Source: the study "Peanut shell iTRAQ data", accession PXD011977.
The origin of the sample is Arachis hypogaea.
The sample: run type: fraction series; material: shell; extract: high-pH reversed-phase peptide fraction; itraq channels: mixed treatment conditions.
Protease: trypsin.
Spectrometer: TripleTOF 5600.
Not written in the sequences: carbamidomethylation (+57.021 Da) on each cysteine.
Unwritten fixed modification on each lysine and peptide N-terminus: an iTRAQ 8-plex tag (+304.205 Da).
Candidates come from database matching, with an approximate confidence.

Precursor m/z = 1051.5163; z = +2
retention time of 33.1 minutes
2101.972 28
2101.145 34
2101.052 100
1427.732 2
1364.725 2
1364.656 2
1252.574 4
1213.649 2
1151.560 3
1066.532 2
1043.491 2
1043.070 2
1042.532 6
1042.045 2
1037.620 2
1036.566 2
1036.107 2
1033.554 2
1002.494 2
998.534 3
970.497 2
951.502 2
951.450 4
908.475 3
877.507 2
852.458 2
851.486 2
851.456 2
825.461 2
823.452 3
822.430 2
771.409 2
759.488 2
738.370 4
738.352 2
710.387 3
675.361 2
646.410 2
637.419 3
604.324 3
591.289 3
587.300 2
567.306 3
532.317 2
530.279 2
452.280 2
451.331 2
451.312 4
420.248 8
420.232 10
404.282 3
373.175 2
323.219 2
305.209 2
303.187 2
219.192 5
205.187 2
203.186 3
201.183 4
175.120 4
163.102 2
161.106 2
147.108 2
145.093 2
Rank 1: DGNFIGQDEFAGPFQR (confidence 0.90)
Molecular formula: C87[13C]7H136N25[15N]O29
Precursor error: +0.4 ppm
Bond coverage: 9 of 15
Fragment ions: 175.120 is y1 | 420.232 is b1 | 530.279 is y4-NH3 | 587.300 is y5-NH3 | 604.324 is y5 | 675.361 is y6 | 738.370 is b4 | 822.430 is y7 | 851.456 is b5 | 908.475 is b6 | 951.450 is y8 | 1151.560 is b8 | 1364.656 is y12